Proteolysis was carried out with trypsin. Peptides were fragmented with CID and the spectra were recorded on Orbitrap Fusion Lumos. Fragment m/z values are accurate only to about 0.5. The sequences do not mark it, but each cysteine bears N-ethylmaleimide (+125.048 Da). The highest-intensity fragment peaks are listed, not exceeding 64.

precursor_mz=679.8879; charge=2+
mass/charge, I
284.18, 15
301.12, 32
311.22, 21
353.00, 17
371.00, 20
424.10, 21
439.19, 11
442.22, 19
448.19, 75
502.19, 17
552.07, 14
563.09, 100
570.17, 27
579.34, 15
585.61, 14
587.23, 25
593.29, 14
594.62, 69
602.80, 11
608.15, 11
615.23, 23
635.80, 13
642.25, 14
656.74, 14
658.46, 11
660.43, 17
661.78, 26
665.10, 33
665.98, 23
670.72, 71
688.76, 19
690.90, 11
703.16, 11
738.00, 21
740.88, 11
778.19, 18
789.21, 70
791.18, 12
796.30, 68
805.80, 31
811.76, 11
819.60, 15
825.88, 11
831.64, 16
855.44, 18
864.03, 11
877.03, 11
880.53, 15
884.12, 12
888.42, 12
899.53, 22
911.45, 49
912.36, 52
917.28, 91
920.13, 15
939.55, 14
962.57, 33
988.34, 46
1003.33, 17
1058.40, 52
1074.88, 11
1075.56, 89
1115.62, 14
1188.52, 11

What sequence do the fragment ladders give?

From precursor m/z 679.8879 and charge 2+, the neutral mass comes to 1357.761 Da.

y ladder, read from the C-terminal end, beginning with water plus a proton (19.018):
y? 301.12: +282.10 = residues left unassigned
y? 448.19: +147.07 = F
y? 563.09: +114.90 = D
y? 789.21: +226.12 = a gap (could be E + P, or L/I + L/I, in either order)
y? 917.28: +128.07 = K/Q
y? 988.34: +71.06 = A
y? 1075.56: +87.22 = S
y? 1188.52: +112.96 = L/I
Intact peptide (MH+) less the final y ion: 170.25 = a gap (could be A + V, or G + L/I, in either order)

For the b series, read from the N-terminus and start from a proton (1.007):
b? 284.18: +283.17 = a gap (could be P + W, in either order)
b? 371.00: +86.82 = S
b? 442.22: +71.22 = A
b? 570.17: +127.95 = K/Q
b? 796.30: +226.13 = a gap (could be E + P, or L/I + L/I, in either order)
b? 911.45: +115.15 = D
b? 1058.40: +146.95 = F
b? 1115.62: +57.22 = G
Last b ion to MH+ minus water: 225.14 = a gap (could be K/Q + P, in either order)

Combined: [170.25 Da]LSA(K/Q)[226.13 Da]DFG[225.14 Da]. These steps give only the mass of each gap. Each L may be isoleucine.

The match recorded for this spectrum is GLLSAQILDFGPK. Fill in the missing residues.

GL accounts for the 170.25 gap (calc. 170.106).
IL accounts for the 226.13 gap (calc. 226.168).
PK accounts for the 225.14 gap (calc. 225.148).
Calculated mass 1357.761 Da; observed 1357.761 Da.

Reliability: 99%
Assignments: 284.18 [b3], 301.12 [y3], 353.00 [b4-H2O], 371.00 [b4], 424.10 [b5-H2O], 442.22 [b5], 448.19 [y4], 552.07 [b6-H2O], 563.09 [y5], 570.17 [b6], 594.62 [y11++], 670.72 [precursor-H2O++], 789.21 [y7], 796.30 [b8], 911.45 [b9], 917.28 [y8], 988.34 [y9], 1058.40 [b10], 1075.56 [y10], 1115.62 [b11], 1188.52 [y11]